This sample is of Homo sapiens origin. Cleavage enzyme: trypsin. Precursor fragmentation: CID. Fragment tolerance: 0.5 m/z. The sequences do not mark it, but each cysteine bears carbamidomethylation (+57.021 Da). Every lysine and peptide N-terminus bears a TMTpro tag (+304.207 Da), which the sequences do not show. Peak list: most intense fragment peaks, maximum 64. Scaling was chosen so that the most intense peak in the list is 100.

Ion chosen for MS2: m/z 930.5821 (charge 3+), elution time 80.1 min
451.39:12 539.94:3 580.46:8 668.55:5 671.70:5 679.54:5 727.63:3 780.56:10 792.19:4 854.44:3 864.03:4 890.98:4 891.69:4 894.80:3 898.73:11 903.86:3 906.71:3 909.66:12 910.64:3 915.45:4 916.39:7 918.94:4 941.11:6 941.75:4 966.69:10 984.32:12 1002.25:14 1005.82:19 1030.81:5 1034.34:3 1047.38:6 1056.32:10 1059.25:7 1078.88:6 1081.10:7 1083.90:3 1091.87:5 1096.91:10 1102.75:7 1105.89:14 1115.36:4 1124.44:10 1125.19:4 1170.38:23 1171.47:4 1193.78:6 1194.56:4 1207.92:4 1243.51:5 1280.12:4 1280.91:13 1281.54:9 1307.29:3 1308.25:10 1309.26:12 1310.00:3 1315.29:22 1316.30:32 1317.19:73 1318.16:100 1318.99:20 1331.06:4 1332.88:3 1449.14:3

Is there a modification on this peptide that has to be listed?
No modification to report.

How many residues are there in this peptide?
13 amino acid residues.

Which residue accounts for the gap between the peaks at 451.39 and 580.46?
Gap: 129.07 | Match: glutamate (E) | Residue mass: 129.04

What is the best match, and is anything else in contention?
1. VKLEEQLKETVEK 99%

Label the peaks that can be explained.
451.39 -> y1, 539.94 -> b4²⁺, 580.46 -> y2, 668.55 -> b6²⁺, 671.70 -> y6²⁺, 679.54 -> y3, 780.56 -> y4, 792.19 -> y8²⁺, 909.66 -> y5, 910.64 -> y5 13C, 941.11 -> b8²⁺, 1005.82 -> b9²⁺, 1056.32 -> b10²⁺, 1078.88 -> b4, 1096.91 -> b11-H2O²⁺, 1105.89 -> b11²⁺, 1170.38 -> b12²⁺, 1193.78 -> y12²⁺, 1207.92 -> b5, 1449.14 -> b7